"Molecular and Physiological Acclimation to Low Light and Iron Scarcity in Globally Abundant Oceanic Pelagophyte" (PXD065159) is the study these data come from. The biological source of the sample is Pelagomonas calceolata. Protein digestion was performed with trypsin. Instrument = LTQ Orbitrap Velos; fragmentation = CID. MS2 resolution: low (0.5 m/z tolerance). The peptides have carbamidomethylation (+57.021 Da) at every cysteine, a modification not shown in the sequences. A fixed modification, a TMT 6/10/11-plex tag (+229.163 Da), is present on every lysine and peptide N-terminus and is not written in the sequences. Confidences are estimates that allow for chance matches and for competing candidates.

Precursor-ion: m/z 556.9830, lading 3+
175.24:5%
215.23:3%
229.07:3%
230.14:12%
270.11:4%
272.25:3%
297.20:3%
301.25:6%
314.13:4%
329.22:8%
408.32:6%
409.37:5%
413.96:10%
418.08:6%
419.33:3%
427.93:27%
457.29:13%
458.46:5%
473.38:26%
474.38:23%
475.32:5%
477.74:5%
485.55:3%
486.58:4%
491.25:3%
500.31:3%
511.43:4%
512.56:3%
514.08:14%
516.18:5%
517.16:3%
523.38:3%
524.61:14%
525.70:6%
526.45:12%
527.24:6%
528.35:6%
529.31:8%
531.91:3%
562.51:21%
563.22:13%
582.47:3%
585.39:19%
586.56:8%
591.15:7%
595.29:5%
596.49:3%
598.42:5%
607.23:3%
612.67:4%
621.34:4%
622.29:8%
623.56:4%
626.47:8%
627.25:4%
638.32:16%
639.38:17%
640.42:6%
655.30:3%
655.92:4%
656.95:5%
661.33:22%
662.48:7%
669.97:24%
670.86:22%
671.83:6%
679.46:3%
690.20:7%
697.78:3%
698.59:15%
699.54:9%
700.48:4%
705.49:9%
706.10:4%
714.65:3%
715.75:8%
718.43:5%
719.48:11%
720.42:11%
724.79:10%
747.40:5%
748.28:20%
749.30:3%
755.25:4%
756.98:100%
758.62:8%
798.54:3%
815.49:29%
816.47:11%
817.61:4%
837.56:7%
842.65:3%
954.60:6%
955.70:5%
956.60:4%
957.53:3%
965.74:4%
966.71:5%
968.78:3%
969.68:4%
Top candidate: VQQLRPGDGASVGR
Estimated probability: 99%
Precursor error: +0.1 ppm; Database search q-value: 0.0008; Protein match: peptidylprolyl isomerase (PCAL00307_LOCUS21591, A0A7S4A7P2); Protein's organism: Pelagomonas calceolata; Order not shown by the fragments: G9-A10
Matched peaks:
y(9): 815.49
b(5) 2+: 427.93
b(11) 2+: 669.97
y(7): 661.33
b(8) 2+: 562.51
b(13) 2+: 748.28
b(3): 585.39
b(4): 698.59
b(2): 457.29
y(9) M+1: 816.47
b(12) 2+: 719.48
b(4) M+1: 699.54
b(1): 329.22
b(10) 2+: 626.47
b(3) M+1: 586.56
b(5)-NH3: 837.56
y(7) M+1: 662.48
y(6)-H2O: 528.35
a(1): 301.25
y(8): 718.43
b(2) M+1: 458.46
y(1): 175.24